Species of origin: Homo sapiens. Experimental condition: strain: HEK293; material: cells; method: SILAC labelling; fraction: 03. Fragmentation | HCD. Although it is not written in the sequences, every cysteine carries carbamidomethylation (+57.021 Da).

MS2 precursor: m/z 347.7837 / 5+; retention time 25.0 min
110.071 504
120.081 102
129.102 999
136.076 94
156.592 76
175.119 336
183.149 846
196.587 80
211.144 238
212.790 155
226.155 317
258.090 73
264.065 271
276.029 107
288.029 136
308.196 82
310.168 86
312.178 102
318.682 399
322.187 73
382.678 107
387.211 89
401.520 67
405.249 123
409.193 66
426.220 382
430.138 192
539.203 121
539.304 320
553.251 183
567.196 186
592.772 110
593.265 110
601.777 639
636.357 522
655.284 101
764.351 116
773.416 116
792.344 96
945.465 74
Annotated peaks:
175.119 → y_1
312.178 → y_2
156.592 → y_2^2+
426.220 → y_3
539.304 → y_4
636.357 → y_5
318.682 → y_5^2+
212.790 → y_5^3+
773.416 → y_6
387.211 → y_6^2+
945.465 → y_8
553.251 → y_9^2+
601.777 → y_10^2+
401.520 → y_10^3+
308.196 → b_3
405.249 → b_4
409.193 → y_3-NH3
310.168 → y_5-NH3^2+
592.772 → y_10-H2O^2+
593.265 → y_10-NH3^2+
183.149 → internal PL-CO
211.144 → internal PL
226.155 → internal PK
258.090 → internal PC
430.138 → internal PCGD
567.196 → internal PCGDH
655.284 → internal PKPCGD
110.071 → immonium H
Best hit: PPLPKPCGDHPLNHR
Certainty: 99%
Mods: only the fixed ones; Precursor error: +2.1 ppm; Matched intensity: 74%